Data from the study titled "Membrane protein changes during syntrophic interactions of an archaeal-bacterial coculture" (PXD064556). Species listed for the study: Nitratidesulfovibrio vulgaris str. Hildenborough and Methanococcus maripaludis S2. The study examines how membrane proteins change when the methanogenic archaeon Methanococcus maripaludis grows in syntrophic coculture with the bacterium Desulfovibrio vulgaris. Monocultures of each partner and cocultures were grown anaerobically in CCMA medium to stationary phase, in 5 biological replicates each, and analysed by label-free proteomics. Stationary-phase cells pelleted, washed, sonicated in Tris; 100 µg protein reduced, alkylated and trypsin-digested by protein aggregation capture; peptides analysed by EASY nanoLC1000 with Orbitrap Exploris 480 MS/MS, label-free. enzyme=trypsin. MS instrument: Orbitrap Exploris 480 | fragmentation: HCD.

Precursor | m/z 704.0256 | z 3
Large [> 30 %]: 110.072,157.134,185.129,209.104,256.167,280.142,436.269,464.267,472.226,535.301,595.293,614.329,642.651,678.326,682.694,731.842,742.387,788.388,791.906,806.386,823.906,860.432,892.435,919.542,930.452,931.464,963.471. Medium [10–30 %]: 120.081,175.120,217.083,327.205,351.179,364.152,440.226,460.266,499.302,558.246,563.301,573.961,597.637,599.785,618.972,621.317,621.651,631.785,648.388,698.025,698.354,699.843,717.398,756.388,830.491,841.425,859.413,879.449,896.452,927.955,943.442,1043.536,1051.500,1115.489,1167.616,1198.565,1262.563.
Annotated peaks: 175.120 y1, 563.301 y5, 678.326 y6, 806.386 y7, 943.442 y8, 472.226 y8 2+, 1115.489 y10, 558.246 y10 2+, 1262.563 y11, 631.785 y11 2+, 731.842 y13 2+, 788.388 y14 2+, 892.435 y16 2+, 927.955 y17 2+, 618.972 y17 3+, 963.471 y18 2+, 642.651 y18 3+, 185.129 b2, 256.167 b3, 327.205 b4, 464.267 b5, 535.301 b6, 648.388 b7, 1167.616 b12, 499.302 y5-CH4SO, 614.329 y6-CH4SO, 742.387 y7-CH4SO, 879.449 y8-CH4SO, 440.226 y8-CH4SO 2+, 1051.500 y10-CH4SO, 1198.565 y11-CH4SO, 599.785 y11-CH4SO 2+, 699.843 y13-CH4SO 2+, 756.388 y14-CH4SO 2+, 860.432 y16-CH4SO 2+, 830.491 b9-H2O, 157.134 a2, 436.269 a5, 682.694 precursor-CH4SO 3+, 698.025 precursor-H2O 3+, 698.354 precursor-NH3 3+, 209.104 int(AH), 280.142 int(AAH), 351.179 int(AAHA), 110.072 imm. H, 120.081 imm. F
Plausible peptides: {"AIAAHALSIFGDHQDVM(+15.99)AAR": "99%"}
PTMs: oxidation on M17; Molecular formula: C91H144N28O28S; Precursor error: +5.9 ppm; Backbone bonds with an ion: 13 of 19; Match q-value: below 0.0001; From protein: Pyruvate:ferredoxin oxidoreductase (poR, Q726T1); Position in protein: 115-134; Neutral mass: 2109.055 Da; Residues whose order the peaks leave open: A1-I2, S8-I9, G11-D12, V16-A19